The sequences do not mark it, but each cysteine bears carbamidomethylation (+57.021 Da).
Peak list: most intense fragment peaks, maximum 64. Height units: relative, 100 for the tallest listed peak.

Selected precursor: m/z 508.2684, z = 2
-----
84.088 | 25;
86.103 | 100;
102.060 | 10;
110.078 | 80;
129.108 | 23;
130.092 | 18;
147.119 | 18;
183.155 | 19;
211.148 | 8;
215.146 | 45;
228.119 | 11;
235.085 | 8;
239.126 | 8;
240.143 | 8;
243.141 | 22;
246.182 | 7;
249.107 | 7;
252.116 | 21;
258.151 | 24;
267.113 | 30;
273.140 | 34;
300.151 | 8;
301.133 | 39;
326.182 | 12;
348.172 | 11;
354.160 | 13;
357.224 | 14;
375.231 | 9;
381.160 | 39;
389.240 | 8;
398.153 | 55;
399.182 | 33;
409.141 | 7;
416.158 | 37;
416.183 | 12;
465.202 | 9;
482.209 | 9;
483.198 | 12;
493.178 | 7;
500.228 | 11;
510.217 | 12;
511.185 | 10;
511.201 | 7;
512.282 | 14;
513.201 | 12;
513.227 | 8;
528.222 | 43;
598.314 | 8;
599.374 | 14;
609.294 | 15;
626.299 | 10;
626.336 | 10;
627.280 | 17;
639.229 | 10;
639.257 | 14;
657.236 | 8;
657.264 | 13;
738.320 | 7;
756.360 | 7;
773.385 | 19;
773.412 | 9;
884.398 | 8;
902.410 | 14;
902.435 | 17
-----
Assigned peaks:
- y2, 246.18
- y3, 375.23
- y4, 512.28
- y5, 626.34
- y6, 773.39
- y7, 902.44
- y5-NH3, 609.29
- y6-NH3, 756.36
Top hit: IEFNHEVK
Est. probability: 0.90
Runners-up: none in contention
Precursor mass error: +8.7 ppm
Matched intensity: 8%
Taxon: Helicobacter pylori
Measured neutral mass: 1014.522 Da

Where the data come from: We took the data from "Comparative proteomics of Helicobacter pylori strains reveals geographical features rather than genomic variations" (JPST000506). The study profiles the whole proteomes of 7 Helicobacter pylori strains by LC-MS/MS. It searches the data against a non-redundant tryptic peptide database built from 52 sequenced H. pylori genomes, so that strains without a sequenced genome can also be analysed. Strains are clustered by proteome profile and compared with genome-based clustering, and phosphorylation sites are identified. Recorded for this sample: organism: Helicobacter pylori. Enzyme: trypsin.